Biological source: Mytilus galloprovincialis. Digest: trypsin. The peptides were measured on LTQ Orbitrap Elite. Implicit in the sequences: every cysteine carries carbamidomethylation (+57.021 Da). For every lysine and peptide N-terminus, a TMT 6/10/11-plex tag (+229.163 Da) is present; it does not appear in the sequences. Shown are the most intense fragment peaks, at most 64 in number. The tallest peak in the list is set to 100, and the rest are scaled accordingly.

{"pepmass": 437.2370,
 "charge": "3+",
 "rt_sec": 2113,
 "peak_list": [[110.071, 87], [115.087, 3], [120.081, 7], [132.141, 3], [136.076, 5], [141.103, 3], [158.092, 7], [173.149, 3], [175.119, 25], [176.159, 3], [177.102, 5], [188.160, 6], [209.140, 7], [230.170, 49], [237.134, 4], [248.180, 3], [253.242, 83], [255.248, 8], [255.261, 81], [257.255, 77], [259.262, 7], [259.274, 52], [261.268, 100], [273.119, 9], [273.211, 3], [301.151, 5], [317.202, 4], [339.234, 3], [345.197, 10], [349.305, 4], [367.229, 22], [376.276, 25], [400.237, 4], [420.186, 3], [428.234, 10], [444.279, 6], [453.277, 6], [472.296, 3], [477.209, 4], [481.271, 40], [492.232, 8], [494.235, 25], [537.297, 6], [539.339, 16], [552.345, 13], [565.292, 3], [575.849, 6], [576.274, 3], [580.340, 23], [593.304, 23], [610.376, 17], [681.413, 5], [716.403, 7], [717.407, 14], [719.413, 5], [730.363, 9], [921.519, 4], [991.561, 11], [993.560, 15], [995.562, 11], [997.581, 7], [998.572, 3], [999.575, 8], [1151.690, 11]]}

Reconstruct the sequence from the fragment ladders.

The precursor at m/z 437.2370 with charge 3+ has a neutral mass of 1308.689 Da.

y ladder, read from the C-terminal end, beginning with water plus a proton (19.018):
y1 175.119: +156.101 = R
y(n) 494.235: +319.116 = a gap, not read here
y(n) 593.304: +99.069 = V
y(n) 730.363: +137.059 = H
From the last y ion to the whole peptide (MH+): 579.33 = a gap, not read here

For the b series, read from the N-terminus and start from a proton (1.007):
b1 367.229: +366.222 = H with the terminal +229.16
b2 481.271: +114.042 = N
b3 580.340: +99.069 = V

What the steps support is HNVHV<319.116>R; they leave the rest open.

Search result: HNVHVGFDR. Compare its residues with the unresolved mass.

Gap 319.116 -> GFD (319.117)
Total: 1308.689 Da calculated, 1308.689 Da from the precursor.

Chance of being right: 0.99
Fragment assignments:
175.119 → y1
494.235 → y4
593.304 → y5
730.363 → y6
367.229 → b1
481.271 → b2
580.340 → b3
158.092 → y1-NH3
273.119 → y2-NH3
420.186 → y3-NH3
477.209 → y4-NH3
576.274 → y5-NH3
339.234 → a1
453.277 → a2
552.345 → a3
110.071 → imm H
120.081 → imm F
230.170 → cleaved tag